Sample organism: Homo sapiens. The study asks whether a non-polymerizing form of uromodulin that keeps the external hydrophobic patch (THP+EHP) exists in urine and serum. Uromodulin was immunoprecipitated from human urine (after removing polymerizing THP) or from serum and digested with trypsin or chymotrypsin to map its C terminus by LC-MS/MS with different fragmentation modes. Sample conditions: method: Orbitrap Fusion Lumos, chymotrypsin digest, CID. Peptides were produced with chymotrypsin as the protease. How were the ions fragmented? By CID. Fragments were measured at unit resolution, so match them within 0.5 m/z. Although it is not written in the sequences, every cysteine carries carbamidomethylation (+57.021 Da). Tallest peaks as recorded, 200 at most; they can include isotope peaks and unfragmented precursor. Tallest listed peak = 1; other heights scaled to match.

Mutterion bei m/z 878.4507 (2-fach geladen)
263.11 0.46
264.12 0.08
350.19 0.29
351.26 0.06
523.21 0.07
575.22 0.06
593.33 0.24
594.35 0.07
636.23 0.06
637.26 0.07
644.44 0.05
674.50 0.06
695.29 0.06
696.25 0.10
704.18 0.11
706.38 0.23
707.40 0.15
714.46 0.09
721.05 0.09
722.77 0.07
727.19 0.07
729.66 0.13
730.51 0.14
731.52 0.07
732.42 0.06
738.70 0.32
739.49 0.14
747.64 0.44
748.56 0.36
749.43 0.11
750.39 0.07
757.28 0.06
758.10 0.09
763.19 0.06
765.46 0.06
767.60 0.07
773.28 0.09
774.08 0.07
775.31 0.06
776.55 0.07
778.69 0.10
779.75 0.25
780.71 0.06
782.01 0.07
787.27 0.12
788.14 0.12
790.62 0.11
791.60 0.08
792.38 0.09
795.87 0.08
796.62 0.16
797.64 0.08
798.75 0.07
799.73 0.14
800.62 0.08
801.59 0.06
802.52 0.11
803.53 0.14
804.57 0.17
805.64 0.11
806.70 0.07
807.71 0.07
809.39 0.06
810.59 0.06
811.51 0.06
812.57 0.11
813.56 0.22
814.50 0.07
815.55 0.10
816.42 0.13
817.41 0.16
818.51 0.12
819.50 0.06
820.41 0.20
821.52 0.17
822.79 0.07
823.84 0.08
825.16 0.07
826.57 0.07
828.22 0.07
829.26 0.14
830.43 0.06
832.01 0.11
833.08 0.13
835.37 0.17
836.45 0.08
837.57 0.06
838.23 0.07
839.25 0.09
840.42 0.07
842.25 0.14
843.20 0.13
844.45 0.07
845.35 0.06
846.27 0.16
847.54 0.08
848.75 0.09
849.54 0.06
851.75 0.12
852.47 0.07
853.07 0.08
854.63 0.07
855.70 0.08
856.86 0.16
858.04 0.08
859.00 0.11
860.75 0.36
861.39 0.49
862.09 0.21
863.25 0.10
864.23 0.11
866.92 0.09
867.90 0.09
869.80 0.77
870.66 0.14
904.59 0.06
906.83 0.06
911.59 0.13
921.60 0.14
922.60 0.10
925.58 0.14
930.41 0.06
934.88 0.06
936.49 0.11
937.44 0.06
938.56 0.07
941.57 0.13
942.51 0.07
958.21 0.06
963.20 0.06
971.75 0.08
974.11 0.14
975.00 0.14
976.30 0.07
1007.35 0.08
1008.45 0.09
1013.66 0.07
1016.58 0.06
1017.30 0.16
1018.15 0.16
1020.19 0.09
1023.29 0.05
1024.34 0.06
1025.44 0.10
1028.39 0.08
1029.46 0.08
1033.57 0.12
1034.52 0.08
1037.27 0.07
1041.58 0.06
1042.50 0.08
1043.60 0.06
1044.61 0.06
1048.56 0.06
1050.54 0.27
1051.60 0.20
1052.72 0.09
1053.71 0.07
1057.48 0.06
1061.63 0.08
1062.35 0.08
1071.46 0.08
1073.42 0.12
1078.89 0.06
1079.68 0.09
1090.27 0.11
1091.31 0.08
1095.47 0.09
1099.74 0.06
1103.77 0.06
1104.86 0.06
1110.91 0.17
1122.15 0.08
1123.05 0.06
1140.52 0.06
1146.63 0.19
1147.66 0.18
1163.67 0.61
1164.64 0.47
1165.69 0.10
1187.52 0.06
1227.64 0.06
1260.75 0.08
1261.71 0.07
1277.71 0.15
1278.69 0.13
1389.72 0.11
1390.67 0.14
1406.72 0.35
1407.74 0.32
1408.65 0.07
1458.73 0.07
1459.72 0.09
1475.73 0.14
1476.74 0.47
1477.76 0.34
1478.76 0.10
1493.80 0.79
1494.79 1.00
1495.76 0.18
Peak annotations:
  263.11 y2 +PF
  350.19 y3 +S
  593.33 y5 +NE
  706.38 y6 +L
  835.37 y7 +E
  936.49 y8 +T
  758.10 y13²⁺
  707.40 b6
  820.41 b7 +I
  921.60 b8 +T
  1050.54 b9 +E
  1163.67 b10 +L
  1277.71 b11 +N
  1406.72 b12 +E
  1493.80 b13 +S
  747.64 b13²⁺
  575.22 y5-H2O
  817.41 y7-H2O
  802.52 b7-H2O
  904.59 b8-NH3
  1033.57 b9-NH3
  1146.63 b10-NH3
  1260.75 b11-NH3
  1389.72 b12-NH3
  1475.73 b13-H2O
  1476.74 b13-NH3
  869.80 precursor-H2O²⁺
  351.26 y3 13C
  594.35 y5 13C
  836.45 y7 13C
  922.60 b8 13C
  937.44 y8 13C
  1034.52 b9-NH3 13C
  1051.60 b9 13C
  1164.64 b10 13C
  1261.71 b11-NH3 13C
  1278.69 b11 13C
  1407.74 b12 13C
  1477.76 b13-NH3 13C
Proposed sequence: QILNTHITELNESPF
Confidence: very strong
Competing matches: none
Mods: none; Chemical formula: C78H122N20O26; Matched intensity: 35%; Observed mass: 1754.887 Da; Order not fixed by the main ion series: Q1-I2, L3-H6, P14-F15